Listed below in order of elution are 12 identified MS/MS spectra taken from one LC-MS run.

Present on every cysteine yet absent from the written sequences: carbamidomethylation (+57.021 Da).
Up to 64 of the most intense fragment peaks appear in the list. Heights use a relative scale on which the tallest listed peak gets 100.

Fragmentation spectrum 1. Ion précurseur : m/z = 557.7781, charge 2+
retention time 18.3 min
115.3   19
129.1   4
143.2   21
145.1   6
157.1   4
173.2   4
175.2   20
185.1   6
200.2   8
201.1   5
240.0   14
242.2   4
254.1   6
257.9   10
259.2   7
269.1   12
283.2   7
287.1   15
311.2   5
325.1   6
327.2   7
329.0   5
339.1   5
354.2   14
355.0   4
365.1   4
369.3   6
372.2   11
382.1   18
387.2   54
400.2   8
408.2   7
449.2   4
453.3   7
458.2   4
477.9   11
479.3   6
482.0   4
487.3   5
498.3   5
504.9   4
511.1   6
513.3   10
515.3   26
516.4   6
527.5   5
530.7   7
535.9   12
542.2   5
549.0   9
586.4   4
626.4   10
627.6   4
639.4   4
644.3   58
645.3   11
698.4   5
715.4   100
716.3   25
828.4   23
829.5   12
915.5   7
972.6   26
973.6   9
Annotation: y1 +R at 175.2, y3 +PD at 387.2, y4 +Q at 515.3, y5 +E at 644.3, y6 +A at 715.4, y7 +L at 828.4, y8 +S at 915.5, y9 +G at 972.6, b2 +AA at 143.2, b3 +G at 200.2, b4 +S at 287.1, b5 +L at 400.2, y1-H2O at 157.1, y3-H2O at 369.3, y4-NH3 at 498.3, y5-H2O at 626.4, y6-NH3 at 698.4, y9-H2O++ at 477.9, y10-H2O++ at 513.3, b4-H2O at 269.1, b6-H2O at 453.3, a2 at 115.3, a4 at 259.2, prec-H2O++ at 549.0, y4 isotope at 516.4, y5-H2O isotope at 627.6, y5 isotope at 645.3, y6 isotope at 716.3, y7 isotope at 829.5, y9 isotope at 973.6
Best candidate: AAGSLAEQPDR
Assignment confidence: 99%
Close rivals: -
Chemical formula: C45H75N15O18 | Error: +0.2 ppm | Share of listed intensity explained: 71% | Neutral mass: 1113.542 Da

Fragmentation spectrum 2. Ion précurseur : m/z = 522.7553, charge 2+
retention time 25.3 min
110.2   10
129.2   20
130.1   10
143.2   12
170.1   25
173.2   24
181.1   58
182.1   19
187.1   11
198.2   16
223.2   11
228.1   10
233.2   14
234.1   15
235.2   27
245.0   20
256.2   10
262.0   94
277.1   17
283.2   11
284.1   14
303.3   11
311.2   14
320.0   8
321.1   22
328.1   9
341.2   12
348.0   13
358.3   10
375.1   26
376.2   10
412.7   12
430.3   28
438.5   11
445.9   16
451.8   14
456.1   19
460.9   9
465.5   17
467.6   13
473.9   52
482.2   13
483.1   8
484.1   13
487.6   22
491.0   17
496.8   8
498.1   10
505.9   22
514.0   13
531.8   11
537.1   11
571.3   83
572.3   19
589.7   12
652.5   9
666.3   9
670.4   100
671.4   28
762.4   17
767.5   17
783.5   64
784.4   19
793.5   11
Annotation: y2 +SK at 234.1, y3 +S at 321.1, y4 +Y at 484.1, y5 +S at 571.3, y6 +V at 670.4, y7 +L at 783.5, b2 +NM(+15.99) at 262.0, b3 +L at 375.1, b2-NH3 at 245.0, prec-H2O++ at 514.0, y5 isotope at 572.3, y6 isotope at 671.4, y7 isotope at 784.4
Best candidate: NM(+15.99)LVSYSSK
Assignment confidence: 99%
Close rivals: -
Chemical formula: C44H73N11O16S | Error: +0.3 ppm | Share of listed intensity explained: 39% | Source protein: Aldehyde dehydrogenase (aldA, A0A1S1P1Q5) | Neutral mass: 1043.496 Da

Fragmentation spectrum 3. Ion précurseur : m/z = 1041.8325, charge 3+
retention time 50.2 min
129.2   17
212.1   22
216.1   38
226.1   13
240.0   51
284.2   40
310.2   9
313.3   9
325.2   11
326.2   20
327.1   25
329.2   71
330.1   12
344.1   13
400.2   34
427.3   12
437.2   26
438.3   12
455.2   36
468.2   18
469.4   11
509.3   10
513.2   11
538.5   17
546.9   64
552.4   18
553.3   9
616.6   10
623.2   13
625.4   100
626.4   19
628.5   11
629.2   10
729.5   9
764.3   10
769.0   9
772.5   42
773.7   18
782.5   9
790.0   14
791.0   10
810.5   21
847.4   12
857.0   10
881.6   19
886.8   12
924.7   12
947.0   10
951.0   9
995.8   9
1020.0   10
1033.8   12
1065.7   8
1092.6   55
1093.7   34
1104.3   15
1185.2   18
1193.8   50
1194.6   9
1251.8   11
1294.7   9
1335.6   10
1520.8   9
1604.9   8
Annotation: y3 +PGR at 329.2, y4 +A at 400.2, y7 +PGA at 625.4, y7++ at 313.3, y9 +GQ at 810.5, y10 +A at 881.6, y12 +PN at 1092.6, y12++ at 546.9, y17 at 1604.9, y25++ at 1193.8, y28++ +PAD at 1335.6, b2 +(-17.03)-QQ at 240.0, b3 +S at 327.1, b4 +Q at 455.2, b5 +P at 552.4, b6 +A at 623.2, b3-NH3 at 310.2, b4-H2O at 437.2, b17-H2O++ at 857.0, a2 at 212.1, y7 isotope at 626.4, y12 isotope at 1093.7
Best candidate: (-17.03)-QQSQPADPGAVDKVDPNTAEPNAGQPGAAPGR
Assignment confidence: 90%
Close rivals: -
Chemical formula: C130H203N41O49 | Error: +3.3 ppm | Share of listed intensity explained: 55% | Source protein: Endolytic murein transglycosylase (mltG, A0A1P8QKY2) | Neutral mass: 3122.476 Da

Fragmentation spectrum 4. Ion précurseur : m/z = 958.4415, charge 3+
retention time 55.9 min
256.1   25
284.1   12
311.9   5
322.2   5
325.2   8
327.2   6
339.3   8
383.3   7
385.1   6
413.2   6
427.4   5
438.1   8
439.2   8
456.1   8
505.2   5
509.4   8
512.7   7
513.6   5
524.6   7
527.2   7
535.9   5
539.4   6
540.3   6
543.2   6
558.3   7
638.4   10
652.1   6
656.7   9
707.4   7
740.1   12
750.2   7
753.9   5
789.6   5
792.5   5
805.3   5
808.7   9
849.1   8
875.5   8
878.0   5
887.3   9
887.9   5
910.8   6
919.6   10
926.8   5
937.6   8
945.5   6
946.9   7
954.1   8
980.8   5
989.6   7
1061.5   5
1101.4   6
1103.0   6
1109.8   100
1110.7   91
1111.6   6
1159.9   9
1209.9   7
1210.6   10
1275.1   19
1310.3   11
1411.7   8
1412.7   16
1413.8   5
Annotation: y5 at 505.2, y8 +TAD at 792.5, y13 at 1411.7, y21++ at 1109.8, y21+++ at 740.1, b3 +AAL at 256.1, b4 +A at 327.2, b5 +E at 456.1, b18++ at 919.6, b6-H2O at 539.4, b7-H2O at 638.4, a13 at 1210.6
Best candidate: AALAETVPAAEDVSHPDYEDTADATSAR
Assignment confidence: 90%
Close rivals: -
Chemical formula: C120H185N33O49 | Error: +1.0 ppm | Share of listed intensity explained: 31% | Neutral mass: 2872.303 Da

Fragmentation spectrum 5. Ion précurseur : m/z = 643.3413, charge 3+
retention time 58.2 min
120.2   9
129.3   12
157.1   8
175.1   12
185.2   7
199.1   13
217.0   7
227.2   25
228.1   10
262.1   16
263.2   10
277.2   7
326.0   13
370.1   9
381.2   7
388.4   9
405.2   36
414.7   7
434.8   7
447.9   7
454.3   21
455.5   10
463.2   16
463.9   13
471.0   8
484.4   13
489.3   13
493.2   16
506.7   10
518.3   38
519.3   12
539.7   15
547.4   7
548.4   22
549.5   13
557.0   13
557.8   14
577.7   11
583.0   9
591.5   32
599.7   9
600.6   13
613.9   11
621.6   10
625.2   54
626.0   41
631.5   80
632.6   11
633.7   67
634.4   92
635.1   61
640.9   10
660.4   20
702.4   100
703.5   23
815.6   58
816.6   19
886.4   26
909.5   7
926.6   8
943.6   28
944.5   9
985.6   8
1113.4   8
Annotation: y1 +R at 175.1, y3 +TE at 405.2, y4 +L at 518.3, y5 +I at 631.5, y6 +A at 702.4, y7 +I at 815.6, y8 +Q at 943.6, y11++ +PEV at 635.1, b7 at 660.4, b9 +PE at 886.4, b10 +V at 985.6, b10++ at 493.2, b11 +Q at 1113.4, b12++ +I at 613.9, y1-H2O at 157.1, y8-NH3 at 926.6, b9-H2O++ at 434.8, b10-H2O++ at 484.4, b11-H2O++ at 548.4, y4 isotope at 519.3, y5 isotope at 632.6, y6 isotope at 703.5, y7 isotope at 816.6, y8 isotope at 944.5
Best candidate: GNKDTGSPEVQIAILTER
Assignment confidence: 99%
Close rivals: -
Chemical formula: C81H138N24O30 | Error: +0.5 ppm | Share of listed intensity explained: 48% | Source protein: Small ribosomal subunit protein uS15 (rpsO, A9W8P9) | Neutral mass: 1927.002 Da

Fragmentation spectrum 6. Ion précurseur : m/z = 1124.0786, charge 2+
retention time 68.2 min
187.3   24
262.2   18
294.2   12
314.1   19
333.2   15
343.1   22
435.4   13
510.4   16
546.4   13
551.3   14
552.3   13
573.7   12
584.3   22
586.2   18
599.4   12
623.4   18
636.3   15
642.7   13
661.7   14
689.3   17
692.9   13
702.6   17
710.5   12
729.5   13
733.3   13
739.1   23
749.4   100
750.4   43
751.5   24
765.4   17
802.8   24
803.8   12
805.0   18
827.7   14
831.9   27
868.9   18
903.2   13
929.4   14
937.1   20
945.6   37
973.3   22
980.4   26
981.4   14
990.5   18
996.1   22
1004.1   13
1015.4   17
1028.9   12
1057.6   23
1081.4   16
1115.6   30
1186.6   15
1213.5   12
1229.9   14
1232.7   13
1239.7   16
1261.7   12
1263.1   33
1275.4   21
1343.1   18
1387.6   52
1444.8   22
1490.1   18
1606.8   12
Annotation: y2 +SR at 262.2, y3 +A at 333.2, y7 at 749.4, y13 at 1232.7, y17 at 1606.8, b4 at 343.1, b12 at 1015.4, b7-H2O at 510.4, b8-H2O at 623.4, y7 isotope at 750.4
Best candidate: GATLGGALYGPGGAQGAVPGYVASR
Assignment confidence: 90%
Close rivals: -
Chemical formula: C99H155N29O31 | Error: -0.8 ppm | Share of listed intensity explained: 22% | Neutral mass: 2246.143 Da

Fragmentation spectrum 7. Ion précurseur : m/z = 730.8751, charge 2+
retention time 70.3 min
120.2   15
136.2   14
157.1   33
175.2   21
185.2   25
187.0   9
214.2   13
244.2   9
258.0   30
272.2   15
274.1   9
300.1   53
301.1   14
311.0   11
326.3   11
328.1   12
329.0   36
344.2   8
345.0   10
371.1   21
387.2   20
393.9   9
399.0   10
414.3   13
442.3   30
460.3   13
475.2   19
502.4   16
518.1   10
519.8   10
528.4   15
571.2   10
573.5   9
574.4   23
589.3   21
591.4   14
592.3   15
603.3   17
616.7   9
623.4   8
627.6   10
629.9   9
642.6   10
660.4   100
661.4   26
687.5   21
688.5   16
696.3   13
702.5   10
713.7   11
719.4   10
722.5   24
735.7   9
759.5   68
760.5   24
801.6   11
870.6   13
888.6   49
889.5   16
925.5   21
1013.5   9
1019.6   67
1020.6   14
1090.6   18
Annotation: y1 +R at 175.2, y3 +LV at 387.2, y4 +D at 502.4, y5 +T at 603.3, y6 +G at 660.4, y7 +V at 759.5, y8 +E at 888.6, y9 +M at 1019.6, y10 +A at 1090.6, b2 +AL at 185.2, b3 +D at 300.1, b4 +A at 371.1, b5 +A at 442.3, b7 +ME at 702.5, a2 at 157.1, a3 at 272.2, a5 at 414.3, y6 isotope at 661.4, y7 isotope at 760.5, y8 isotope at 889.5, y9 isotope at 1020.6
Best candidate: ALDAAMEVGTDLVR
Assignment confidence: 99%
Close rivals: -
Chemical formula: C61H105N17O22S | Error: +1.1 ppm | Share of listed intensity explained: 53% | Neutral mass: 1459.736 Da

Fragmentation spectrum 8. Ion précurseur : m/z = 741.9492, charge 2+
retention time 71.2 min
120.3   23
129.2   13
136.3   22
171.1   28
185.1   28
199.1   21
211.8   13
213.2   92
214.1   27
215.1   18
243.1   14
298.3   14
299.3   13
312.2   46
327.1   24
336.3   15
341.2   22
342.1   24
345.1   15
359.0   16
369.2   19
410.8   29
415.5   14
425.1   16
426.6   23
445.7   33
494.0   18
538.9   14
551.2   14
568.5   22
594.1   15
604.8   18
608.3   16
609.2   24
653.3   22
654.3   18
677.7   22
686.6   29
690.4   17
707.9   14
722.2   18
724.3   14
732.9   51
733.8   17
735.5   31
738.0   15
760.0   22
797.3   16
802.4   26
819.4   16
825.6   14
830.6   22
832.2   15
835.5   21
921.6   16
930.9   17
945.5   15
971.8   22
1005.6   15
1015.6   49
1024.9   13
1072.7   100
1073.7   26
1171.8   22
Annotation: y8 at 830.6, y11 +GGA at 1015.6, y12 +G at 1072.7, y13 +V at 1171.8, b2 +IV at 213.2, b3 +V at 312.2, b8 at 653.3, b12-H2O at 1005.6, prec-H2O++ at 732.9, y12 isotope at 1073.7
Best candidate: IVVVGGGAAGLELVTK
Assignment confidence: 90%
Close rivals: -
Chemical formula: C67H119N17O20 | Error: +1.4 ppm | Share of listed intensity explained: 30% | Neutral mass: 1481.884 Da

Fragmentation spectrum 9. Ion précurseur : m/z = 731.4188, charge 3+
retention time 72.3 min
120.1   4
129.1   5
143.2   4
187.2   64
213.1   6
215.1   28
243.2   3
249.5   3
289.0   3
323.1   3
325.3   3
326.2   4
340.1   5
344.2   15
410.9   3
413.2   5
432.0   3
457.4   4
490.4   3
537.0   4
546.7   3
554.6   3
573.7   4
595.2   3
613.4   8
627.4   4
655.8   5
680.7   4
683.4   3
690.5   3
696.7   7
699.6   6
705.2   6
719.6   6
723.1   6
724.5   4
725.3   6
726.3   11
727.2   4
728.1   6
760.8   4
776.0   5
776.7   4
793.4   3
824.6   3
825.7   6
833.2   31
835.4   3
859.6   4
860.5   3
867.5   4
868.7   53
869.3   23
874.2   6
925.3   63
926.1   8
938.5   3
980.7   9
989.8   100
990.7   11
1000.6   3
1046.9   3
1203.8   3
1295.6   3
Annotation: y5 at 613.4, y14++ at 726.3, y15++ +V at 776.0, y16++ +N at 833.2, y17++ +A at 868.7, y18++ +L at 925.3, y19++ +E at 989.8, b2 +TL at 215.1, b3 +E at 344.2, y19-H2O++ at 980.7, b3-H2O at 326.2, a2 at 187.2
Best candidate: TLELANVRPAAGSSPDLLIVR
Assignment confidence: 99%
Close rivals: -
Chemical formula: C96H166N28O30 | Error: +1.0 ppm | Share of listed intensity explained: 62% | Source protein: Ribosome maturation factor RimM (rimM, A9W0G2) | Neutral mass: 2191.235 Da

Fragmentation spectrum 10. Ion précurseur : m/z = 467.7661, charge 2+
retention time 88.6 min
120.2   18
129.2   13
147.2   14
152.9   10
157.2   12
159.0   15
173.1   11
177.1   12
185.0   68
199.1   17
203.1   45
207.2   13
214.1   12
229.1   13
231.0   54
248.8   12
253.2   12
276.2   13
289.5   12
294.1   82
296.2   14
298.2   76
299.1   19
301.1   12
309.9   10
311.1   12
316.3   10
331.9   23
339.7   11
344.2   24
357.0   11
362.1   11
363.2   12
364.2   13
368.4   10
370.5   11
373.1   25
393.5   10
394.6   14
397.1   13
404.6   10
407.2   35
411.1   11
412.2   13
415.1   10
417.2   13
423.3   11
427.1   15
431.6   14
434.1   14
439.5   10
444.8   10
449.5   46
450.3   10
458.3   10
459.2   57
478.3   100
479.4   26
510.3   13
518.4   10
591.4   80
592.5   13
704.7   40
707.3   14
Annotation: y1 +K at 147.2, y2 +F at 294.1, y3 +I at 407.2, y4 +A at 478.3, y5 +L at 591.4, y6 +L at 704.7, b2 +DD at 231.0, b3 +L at 344.2, y2-H2O at 276.2, b5-H2O at 510.3, a2 at 203.1, a3 at 316.3, prec-H2O++ at 459.2, immonium F at 120.2, y4 isotope at 479.4, y5 isotope at 592.5
Best candidate: DDLLAIFK
Assignment confidence: 99%
Close rivals: -
Chemical formula: C44H71N9O13 | Error: +0.5 ppm | Share of listed intensity explained: 45% | Neutral mass: 933.518 Da

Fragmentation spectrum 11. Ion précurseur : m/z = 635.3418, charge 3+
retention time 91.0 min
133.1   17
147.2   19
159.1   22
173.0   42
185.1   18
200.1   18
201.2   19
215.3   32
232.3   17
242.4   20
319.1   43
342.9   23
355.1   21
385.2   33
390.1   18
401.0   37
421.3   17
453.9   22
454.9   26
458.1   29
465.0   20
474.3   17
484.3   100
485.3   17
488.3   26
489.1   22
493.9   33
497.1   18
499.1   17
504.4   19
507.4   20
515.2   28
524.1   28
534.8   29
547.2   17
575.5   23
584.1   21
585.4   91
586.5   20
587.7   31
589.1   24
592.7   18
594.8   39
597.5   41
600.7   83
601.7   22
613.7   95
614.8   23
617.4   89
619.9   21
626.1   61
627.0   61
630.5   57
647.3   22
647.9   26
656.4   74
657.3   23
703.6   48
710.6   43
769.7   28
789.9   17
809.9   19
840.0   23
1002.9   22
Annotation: y3 +PIR at 385.2, y5 +SI at 585.4, y6 +A at 656.4, y7 +L at 769.7, b2 +LT at 215.3, b9++ at 453.9, b5-H2O at 488.3, b6-H2O at 617.4, a4 or y8++ at 421.3, y5 isotope at 586.5, y6 isotope at 657.3
Best candidate: LTFSGEAEAASALASIPIR
Assignment confidence: 90%
Close rivals: -
Chemical formula: C84H138N22O28 | Error: -0.8 ppm | Share of listed intensity explained: 22% | Neutral mass: 1903.004 Da

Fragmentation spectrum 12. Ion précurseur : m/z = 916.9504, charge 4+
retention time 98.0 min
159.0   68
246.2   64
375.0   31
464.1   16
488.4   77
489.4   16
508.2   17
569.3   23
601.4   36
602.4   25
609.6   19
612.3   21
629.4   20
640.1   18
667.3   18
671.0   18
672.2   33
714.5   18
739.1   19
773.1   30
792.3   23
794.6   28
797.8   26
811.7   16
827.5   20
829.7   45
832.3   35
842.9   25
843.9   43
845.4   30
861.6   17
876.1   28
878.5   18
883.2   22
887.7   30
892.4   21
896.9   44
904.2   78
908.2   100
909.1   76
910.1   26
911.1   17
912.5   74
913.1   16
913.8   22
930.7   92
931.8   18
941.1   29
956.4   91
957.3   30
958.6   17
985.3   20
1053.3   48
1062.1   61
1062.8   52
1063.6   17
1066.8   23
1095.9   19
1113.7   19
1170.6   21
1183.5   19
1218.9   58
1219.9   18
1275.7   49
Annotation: y2 +AR at 246.2, y3 +E at 375.0, y4 +L at 488.4, y5 +L at 601.4, y6 +I at 714.5, y7 +D at 829.7, y8 +T at 930.7, y24+++ at 913.8, b10 at 1113.7, b15++ at 842.9, b17++ +PE at 956.4, b19++ +PD at 1062.1, b22++ +PSE at 1218.9, immonium W at 159.0, y4 isotope at 489.4, y8 isotope at 931.8
Best candidate: VREIVNESADFATHDPEPDPSELWTDILLEAR
Assignment confidence: 90%
Close rivals: -
Chemical formula: C161H246N42O56 | Error: +0.9 ppm | Share of listed intensity explained: 34% | Source protein: Pyruvate dehydrogenase E1 component subunit alpha (pdhA, A0AAX3W968) | Neutral mass: 3663.772 Da

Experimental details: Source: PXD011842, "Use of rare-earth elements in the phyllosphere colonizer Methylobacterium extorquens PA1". The specimen is from Methylorubrum extorquens PA1. Experimental condition: strain: PA1; material: bacterial cells; setting: in planta (Arabidopsis thaliana phyllosphere). Enzymatic digestion was performed using trypsin. For these measurements the instrument was Orbitrap Fusion and fragmentation was done by HCD. The fragment scans are low resolution (about ±0.5 m/z).